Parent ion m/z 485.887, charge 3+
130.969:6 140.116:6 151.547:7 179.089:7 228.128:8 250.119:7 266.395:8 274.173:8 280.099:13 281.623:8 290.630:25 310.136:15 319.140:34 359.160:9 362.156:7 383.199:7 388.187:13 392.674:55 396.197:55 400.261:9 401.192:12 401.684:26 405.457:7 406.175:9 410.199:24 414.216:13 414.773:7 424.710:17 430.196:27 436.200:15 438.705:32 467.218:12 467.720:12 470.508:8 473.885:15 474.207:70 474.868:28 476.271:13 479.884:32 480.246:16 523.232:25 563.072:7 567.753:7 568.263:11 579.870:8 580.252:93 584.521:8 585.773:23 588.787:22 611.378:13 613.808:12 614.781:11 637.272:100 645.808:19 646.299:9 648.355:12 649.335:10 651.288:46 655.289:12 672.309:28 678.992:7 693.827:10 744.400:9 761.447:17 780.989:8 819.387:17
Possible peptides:
- GPMKSGNFGGSRNM(+15.99) - 0.99
Modifications: oxidation on M14
Matched intensity: 60%
Cleavages seen: 10 of 13
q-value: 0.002
Species: Homo sapiens
Fragment matches:
| m/z | ion |
|---|---|
| 280.099 | y2 |
| 281.623 | y5-18(2+) |
| 290.630 | y5(2+) |
| 310.136 | y6-18(2+) |
| 319.140 | y6(2+) |
| 392.674 | y7(2+) |
| 401.192 | b8-18(2+) |
| 401.684 | b8-17(2+) |
| 406.175 | int SGNF |
| 410.199 | b8(2+) |
| 414.216 | b4 |
| 430.196 | b9-17(2+) |
| 436.200 | y3 |
| 438.705 | b9(2+) |
| 467.218 | b10(2+) |
| 467.720 | b10(2+) iso1 |
| 479.884 | precursor-18(3+) |
| 523.232 | y4 |
| 580.252 | y5 |
| 585.773 | y11(2+) |
| 588.787 | b12(2+) |
| 637.272 | y6 |
| 645.808 | b13(2+) |
| 651.288 | y12(2+) |
| 655.289 | b7-17 |
| 672.309 | b7 |
| 819.387 | b8 |

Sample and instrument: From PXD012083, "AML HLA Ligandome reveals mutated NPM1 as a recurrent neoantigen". Source organism: Homo sapiens. The sample: material: peripheral blood mononuclear cells; clinical group: acute myeloid leukemia; extract: HLA-bound peptides (immunoprecipitation). The workflow contained no protease digestion step. The fragmentation method was CID.